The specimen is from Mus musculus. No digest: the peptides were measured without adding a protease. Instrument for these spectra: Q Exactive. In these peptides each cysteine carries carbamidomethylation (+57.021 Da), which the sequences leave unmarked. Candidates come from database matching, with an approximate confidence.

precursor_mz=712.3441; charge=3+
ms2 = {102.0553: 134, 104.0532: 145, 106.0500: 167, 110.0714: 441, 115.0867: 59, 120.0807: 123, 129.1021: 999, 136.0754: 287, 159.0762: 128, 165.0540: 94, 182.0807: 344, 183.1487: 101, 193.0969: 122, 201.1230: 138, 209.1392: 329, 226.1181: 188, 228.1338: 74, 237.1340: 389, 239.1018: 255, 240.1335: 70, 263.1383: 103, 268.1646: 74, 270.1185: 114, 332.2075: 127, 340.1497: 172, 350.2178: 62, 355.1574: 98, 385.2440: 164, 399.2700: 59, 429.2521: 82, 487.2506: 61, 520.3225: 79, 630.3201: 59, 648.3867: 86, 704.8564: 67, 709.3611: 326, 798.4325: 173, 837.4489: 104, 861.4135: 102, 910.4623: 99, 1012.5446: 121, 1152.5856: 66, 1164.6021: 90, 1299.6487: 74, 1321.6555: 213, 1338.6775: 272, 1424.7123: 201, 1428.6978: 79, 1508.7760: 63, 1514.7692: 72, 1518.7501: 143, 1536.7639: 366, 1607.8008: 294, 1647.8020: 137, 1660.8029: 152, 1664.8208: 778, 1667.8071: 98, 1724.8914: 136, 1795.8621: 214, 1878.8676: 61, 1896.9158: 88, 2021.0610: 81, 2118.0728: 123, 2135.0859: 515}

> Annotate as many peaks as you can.
104.0532 -> M immonium | 110.0714 -> H immonium | 136.0754 -> Y immonium | 159.0762 -> internal AS | 182.0807 -> y1 | 209.1392 -> a2 | 237.1340 -> b2 | 239.1018 -> y2 | 332.2075 -> b3-H2O | 340.1497 -> y3 | 350.2178 -> b3 | 520.3225 -> b5 | 648.3867 -> b6 | 704.8564 -> b14(2+) | 1508.7760 -> a15 | 1518.7501 -> b15-H2O | 1536.7639 -> b15 | 1607.8008 -> b16 | 1647.8020 -> b17-NH3 | 1664.8208 -> b17 | 1795.8621 -> b18 | 1896.9158 -> b19

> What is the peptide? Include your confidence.
HVIGLQMGSNRGASQAGMTGY, firm